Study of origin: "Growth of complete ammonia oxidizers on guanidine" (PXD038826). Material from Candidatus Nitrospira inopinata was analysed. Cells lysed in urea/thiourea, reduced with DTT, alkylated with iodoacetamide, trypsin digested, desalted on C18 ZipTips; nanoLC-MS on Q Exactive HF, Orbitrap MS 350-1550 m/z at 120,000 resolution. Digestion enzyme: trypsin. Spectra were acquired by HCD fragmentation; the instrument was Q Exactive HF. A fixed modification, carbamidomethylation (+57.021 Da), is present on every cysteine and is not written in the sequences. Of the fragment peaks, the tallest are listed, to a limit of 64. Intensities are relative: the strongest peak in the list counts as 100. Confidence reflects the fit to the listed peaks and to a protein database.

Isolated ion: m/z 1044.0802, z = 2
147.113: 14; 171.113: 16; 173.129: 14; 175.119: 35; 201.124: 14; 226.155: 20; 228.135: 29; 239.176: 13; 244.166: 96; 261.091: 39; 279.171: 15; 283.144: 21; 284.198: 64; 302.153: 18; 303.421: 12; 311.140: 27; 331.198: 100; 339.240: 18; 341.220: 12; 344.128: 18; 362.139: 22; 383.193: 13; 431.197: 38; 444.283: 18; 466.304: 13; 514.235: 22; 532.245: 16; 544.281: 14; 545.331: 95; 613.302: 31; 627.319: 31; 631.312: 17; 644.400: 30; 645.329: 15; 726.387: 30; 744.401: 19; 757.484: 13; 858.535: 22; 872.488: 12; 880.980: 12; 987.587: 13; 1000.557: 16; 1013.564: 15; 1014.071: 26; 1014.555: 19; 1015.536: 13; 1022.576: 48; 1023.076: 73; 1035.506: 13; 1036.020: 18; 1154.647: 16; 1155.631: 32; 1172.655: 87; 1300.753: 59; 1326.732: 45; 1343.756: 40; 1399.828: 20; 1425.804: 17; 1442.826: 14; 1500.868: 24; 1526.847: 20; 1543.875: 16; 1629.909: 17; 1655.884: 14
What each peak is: 147.113 (y1), 171.113 (b2), 173.129 (int TV-CO), 201.124 (int TV), 226.155 (y2-H2O), 244.166 (y2), 261.091 (int ME), 284.198 (b3), 302.153 (int GIM), 331.198 (y3), 344.128 (int MET-H2O), 362.139 (int MET), 431.197 (int GIME), 444.283 (y4), 544.281 (b5), 545.331 (y5), 627.319 (b6-H2O), 644.400 (y6), 645.329 (b6), 726.387 (b7-H2O), 744.401 (b7), 757.484 (y7), 858.535 (y8), 1154.647 (y11-H2O), 1155.631 (y11-NH3), 1172.655 (y11), 1326.732 (y12-NH3), 1343.756 (y12), 1425.804 (y13-NH3), 1442.826 (y13), 1526.847 (y14-NH3), 1543.875 (y14), 1655.884 (y15-NH3)
Proposed peptide: IGIMETVK(+43.01)QGETLVTLSPK (90%)
Elemental formula: C91H159N23O30S; Calculated monoisotopic mass: 2086.1344 Da; Precursor mass error: +5.5 ppm; Share of listed intensity explained: 61%; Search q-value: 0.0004; From protein: Putative Efflux transporter, membrane fusion protein (NITINOP_0488, A0A0S4KQK5); Location: 325-343; Protein's organism: Candidatus Nitrospira; Order not fixed by the main ion series: I1-G2, M4-E5, Q9-E11